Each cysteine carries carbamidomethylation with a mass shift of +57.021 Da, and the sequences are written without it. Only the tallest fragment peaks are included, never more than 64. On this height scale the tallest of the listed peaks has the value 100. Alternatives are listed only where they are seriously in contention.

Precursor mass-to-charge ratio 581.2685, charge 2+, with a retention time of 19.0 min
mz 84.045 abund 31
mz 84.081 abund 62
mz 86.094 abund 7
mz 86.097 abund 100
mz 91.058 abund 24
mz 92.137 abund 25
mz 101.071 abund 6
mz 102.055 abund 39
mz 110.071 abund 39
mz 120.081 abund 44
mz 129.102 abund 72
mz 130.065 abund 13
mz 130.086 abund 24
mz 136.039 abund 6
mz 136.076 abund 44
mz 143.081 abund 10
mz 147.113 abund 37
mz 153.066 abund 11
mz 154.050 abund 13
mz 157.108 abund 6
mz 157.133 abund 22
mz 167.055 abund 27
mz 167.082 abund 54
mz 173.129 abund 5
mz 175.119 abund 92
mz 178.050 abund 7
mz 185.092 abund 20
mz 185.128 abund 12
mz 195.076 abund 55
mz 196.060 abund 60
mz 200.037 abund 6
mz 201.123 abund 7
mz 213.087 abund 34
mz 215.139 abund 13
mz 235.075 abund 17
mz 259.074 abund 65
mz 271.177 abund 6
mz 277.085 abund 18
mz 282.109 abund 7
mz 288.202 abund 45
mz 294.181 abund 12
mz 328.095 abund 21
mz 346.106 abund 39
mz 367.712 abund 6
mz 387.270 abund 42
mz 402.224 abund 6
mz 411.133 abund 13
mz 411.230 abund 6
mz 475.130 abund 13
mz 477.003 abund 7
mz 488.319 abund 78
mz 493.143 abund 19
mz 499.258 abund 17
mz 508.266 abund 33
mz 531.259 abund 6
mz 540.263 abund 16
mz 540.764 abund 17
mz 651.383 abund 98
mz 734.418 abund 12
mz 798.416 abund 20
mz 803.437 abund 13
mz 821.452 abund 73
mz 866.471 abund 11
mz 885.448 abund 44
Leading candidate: EM(ox)SM(ox)YTVLR, 99%
Molecular formula: C48H80N12O17S2 | Matched intensity: 52% | Bond coverage: 7 of 8 | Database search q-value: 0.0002 | Species: Roseburia intestinalis | Order not shown by the fragments: E1-M2
Peak labels: 175.119 -> y1+ | 288.202 -> y2+ | 387.270 -> y3+ | 488.319 -> y4+ | 651.383 -> y5+ | 798.416 -> y6+ | 885.448 -> y7+ | 277.085 -> b2+ | 157.108 -> y1-H2O+ | 271.177 -> y2-NH3+ | 734.418 -> y6-CH4SO+ | 821.452 -> y7-CH4SO+ | 213.087 -> b2-CH4SO+ | 259.074 -> b2-H2O+ | 346.106 -> b3-H2O+ | 493.143 -> b4-H2O+ | 102.055 -> a1+ | 173.129 -> int. TV-CO | 201.123 -> int. TV | 235.075 -> int. M(ox)S | 84.045 -> imm(E-H2O) | 86.097 -> imm(L/I) | 136.076 -> imm(Y)

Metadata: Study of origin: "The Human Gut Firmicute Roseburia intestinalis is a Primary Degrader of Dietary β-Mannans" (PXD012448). Sample: Roseburia intestinalis L1-82. Experimental condition: strain: L1-82; genome: PRJNA30005; medium: YCFA with 0.5% acetylated galactoglucomannan; time: mid-exponential phase. Peptides were generated by digestion with trypsin. Acquired on Q Exactive with HCD.